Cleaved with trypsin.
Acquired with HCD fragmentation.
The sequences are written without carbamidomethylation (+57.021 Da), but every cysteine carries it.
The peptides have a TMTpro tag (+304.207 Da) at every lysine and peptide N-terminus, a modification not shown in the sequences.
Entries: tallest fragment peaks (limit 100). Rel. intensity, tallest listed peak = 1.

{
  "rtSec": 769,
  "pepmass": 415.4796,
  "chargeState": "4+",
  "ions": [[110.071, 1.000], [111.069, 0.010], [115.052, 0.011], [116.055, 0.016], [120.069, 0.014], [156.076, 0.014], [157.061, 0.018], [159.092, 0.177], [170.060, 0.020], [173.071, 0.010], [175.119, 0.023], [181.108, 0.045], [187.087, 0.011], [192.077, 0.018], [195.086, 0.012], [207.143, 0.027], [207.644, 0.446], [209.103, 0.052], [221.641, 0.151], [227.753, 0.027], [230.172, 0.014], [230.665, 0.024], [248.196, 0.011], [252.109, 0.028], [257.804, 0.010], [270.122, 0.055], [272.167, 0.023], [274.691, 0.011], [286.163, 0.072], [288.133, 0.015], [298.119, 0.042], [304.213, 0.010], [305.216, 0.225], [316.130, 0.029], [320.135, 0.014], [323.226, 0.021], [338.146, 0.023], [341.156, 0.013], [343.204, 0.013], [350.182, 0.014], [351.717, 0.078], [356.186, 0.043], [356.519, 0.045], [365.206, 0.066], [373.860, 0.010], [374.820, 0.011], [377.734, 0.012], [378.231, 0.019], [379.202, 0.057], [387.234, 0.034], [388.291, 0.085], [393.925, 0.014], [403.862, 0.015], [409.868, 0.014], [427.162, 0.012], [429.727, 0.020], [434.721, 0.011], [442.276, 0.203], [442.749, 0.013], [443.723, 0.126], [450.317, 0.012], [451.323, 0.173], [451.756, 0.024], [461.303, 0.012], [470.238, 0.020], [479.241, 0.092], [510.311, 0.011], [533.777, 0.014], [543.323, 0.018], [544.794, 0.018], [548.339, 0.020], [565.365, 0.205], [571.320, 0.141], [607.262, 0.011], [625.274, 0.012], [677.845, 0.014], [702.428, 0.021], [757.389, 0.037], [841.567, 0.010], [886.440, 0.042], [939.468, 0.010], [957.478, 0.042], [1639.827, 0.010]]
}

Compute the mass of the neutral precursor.
Applying (m/z − 1.00728) × 4 yields 1657.889 Da.

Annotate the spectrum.
Imm-H at 110.071, intact tag at 305.216, y2 at 565.365, b1 at 442.276, Imm-W at 159.092, y1 at 451.323, b1^2 at 221.641, b2 at 571.320, b4^2 at 443.723, b5^2 at 479.241, y3^2 at 351.717, b2^2 at 286.163, b3^2 at 379.202, internal-AH at 209.103, internal-AH-CO at 181.108, b5 at 957.478, b4 at 886.440, internal-EW-H2O at 298.119, b3 at 757.389, y4^2 at 387.234, internal-EW at 316.130, internal-HN at 252.109, y5^2 at 451.756, internal-EAH at 338.146, y3 at 702.428, b5-H2O^2 at 470.238, y2-NH3 at 548.339, a2 at 543.323, y6^2 at 544.794, internal-EW-CO at 288.133, internal-EAH-H2O at 320.135, y3-NH3^2 at 343.204, y5-H2O^2 at 442.749, b4-H2O^2 at 434.721, b5-H2O at 939.468

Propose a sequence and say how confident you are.
* HEWEAHNK, high, 99%

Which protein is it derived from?
Spectrin beta chain, non-erythrocytic 1 (SPTBN1, Q01082), residues 2208 to 2215.